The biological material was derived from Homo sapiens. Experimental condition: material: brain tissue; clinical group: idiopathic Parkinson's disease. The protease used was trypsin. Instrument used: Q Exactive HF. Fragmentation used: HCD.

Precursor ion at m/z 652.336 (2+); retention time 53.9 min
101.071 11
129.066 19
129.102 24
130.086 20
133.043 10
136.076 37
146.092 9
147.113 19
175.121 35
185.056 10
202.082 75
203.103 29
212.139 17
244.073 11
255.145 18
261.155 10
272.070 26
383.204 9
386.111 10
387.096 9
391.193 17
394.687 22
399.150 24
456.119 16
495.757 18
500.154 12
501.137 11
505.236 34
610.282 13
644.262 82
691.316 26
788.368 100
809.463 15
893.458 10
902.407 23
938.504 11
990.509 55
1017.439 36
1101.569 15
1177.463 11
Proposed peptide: TTYEGLQHLNK
Conf.: confident
Other candidates: n/a
Modified residues: none; Matched intensity: 20%; Cleavages seen: 5 of 10; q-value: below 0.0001; Protein: Protein FAM81A (FAM81A, Q8TBF8); Residues: 152-162; Order not shown by the fragments: G5-L9
Identified fragments: 147.113 -> y1; 261.155 -> y2; 809.463 -> y7; 938.504 -> y8; 1101.569 -> y9; 203.103 -> b2; 129.102 -> y1-18; 130.086 -> y1-17; 101.071 -> Imm-Q; 136.076 -> Imm-Y
Another precursor seems to contribute: QC(cam)DNPWNTDR (2+), giving 175.121 -> y1; 391.193 -> y3; 505.236 -> y4; 691.316 -> y5; 788.368 -> y6; 902.407 -> y7; 1017.439 -> y8; 1177.463 -> y9